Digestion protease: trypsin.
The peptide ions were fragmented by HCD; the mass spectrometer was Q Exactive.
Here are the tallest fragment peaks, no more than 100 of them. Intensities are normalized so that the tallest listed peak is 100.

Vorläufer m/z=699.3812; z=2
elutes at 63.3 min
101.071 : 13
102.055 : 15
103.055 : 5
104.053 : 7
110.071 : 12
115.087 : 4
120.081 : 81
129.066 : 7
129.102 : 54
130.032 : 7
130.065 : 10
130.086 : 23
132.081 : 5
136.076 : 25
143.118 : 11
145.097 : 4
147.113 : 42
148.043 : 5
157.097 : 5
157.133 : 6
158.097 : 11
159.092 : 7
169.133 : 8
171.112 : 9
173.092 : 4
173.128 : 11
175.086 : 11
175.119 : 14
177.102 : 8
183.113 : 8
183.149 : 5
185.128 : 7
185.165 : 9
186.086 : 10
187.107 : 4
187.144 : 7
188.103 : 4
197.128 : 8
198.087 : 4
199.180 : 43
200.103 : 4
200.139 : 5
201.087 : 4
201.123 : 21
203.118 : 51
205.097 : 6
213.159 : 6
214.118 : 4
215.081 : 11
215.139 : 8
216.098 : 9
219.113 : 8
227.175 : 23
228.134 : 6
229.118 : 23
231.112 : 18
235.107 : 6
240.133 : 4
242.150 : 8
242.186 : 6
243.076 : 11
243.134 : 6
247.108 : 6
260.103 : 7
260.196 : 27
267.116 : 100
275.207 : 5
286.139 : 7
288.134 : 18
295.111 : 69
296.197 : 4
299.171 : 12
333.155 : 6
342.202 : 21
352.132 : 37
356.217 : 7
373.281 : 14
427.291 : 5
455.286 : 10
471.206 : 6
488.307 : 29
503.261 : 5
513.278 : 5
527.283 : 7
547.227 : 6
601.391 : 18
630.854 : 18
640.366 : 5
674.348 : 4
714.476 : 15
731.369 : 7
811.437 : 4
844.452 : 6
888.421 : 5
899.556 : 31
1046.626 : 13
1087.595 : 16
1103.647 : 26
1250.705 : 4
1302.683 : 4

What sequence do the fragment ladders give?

Precursor m/z = 699.3812, charge = 2+, neutral mass = 1396.748 Da.

The y ions, taken from the C-terminus, build up from water plus a proton (19.018):
y1 147.113: +128.095 = K
y2 260.196: +113.083 = L/I
y3 373.281: +113.085 = L/I
y4 488.307: +115.026 = D
y5 601.391: +113.084 = L/I
y6 714.476: +113.085 = L/I
y8 899.556: +185.080 = perhaps A + N, or G + Q (order unknown)
y9 1046.626: +147.070 = F
y10 1103.647: +57.021 = G
y11 1250.705: +147.058 = F
Remainder from the last y ion to MH+: 147.05 = M(+15.99)

b ions in order from the N-terminus, measured from a proton (1.007):
b2 295.111: +294.104 = perhaps F + M(+15.99), or M + Y (order unknown)
b3 352.132: +57.021 = G

These singly charged ions give only part of the sequence: M[Oxidation]FGF<185.080>LLDLLK. L stands for leucine or isoleucine, which have the same mass.

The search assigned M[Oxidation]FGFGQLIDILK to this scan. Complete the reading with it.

GQ accounts for the 185.080 gap (calc. 185.080).
The peptide's calculated mass is 1396.742 Da.

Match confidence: near certain, 99%
Assigned peaks:
ion	m/z
y1	147.113
y2	260.196
y3	373.281
y4	488.307
y5	601.391
y6	714.476
y8	899.556
y9	1046.626
y10	1103.647
y11	1250.705
b2	295.111
b3	352.132
y1-H2O	129.102
y1-NH3	130.086
y2-H2O	242.186
b2-CH4SO	231.112
b3-CH4SO	288.134
a2	267.116
GQL internal	299.171
FGQ internal	333.155
LID internal	342.202
LIDI internal	455.286
imm Q	101.071
imm M	104.053
imm F	120.081